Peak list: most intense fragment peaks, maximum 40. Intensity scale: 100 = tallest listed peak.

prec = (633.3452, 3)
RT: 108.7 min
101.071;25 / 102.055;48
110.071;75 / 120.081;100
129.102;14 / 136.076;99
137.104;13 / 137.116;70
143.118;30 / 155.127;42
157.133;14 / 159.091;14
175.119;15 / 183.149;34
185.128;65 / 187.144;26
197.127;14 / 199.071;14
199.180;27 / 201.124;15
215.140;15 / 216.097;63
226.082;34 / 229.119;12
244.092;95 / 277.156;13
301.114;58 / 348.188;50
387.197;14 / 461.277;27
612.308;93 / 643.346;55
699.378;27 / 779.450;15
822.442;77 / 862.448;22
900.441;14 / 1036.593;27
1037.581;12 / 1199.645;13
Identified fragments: 175.119 is y1 | 387.197 is y3 | 612.308 is y5 | 822.442 is y7 | 1036.593 is y9 | 1199.645 is y10 | 277.156 is b2 | 699.378 is b6 | 862.448 is b7 | 348.188 is internal-IAY | 461.277 is internal-IAYL | 101.071 is Imm-Q | 110.071 is Imm-H | 136.076 is Imm-Y
Leading candidate: IYHTIAYLTPLPQPN[+0.9840]R
Chance of being right: 0.90
Modifications: deamidation on N15; Calculated monoisotopic mass: 1897.0098 Da; Precursor mass error: +2.1 ppm; Matched intensity: 39%; Bond coverage: 7 of 15; Source protein: Microsomal glutathione S-transferase 1 (MGST1, P10620); Protein positions: 115-130; Taxon: Homo sapiens; Observed mass: 1897.014 Da

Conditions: Organism: Homo sapiens. The digest was prepared with trypsin. Fragmented by HCD.